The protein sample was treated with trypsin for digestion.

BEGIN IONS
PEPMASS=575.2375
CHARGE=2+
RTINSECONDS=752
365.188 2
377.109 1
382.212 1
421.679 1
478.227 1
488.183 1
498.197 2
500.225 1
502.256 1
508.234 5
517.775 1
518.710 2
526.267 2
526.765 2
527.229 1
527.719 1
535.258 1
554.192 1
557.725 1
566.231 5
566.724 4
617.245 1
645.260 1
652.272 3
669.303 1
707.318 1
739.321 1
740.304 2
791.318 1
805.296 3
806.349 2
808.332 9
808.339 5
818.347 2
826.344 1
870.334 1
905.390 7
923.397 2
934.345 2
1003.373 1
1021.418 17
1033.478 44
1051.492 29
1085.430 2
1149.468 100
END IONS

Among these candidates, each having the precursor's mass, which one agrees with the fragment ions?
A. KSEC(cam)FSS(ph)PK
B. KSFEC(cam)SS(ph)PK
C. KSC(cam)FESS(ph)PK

A.

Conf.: 90%
Alternative assignments: KSEC(cam)FS(ph)SPK (confidence 10%)
Interpreted peaks (top candidate):
m/z 498.197: y4
m/z 645.260: y5
m/z 805.296: y6
m/z 934.345: y7
m/z 652.272: b5
m/z 739.321: b6
m/z 1003.373: b8
m/z 707.318: y6-H3PO4
m/z 923.397: y8-H3PO4
m/z 488.183: b4-NH3
m/z 808.332: b7-H3PO4
m/z 905.390: b8-H3PO4
m/z 566.231: precursor-H2O++
m/z 566.724: precursor-NH3++
m/z 1149.468: precursor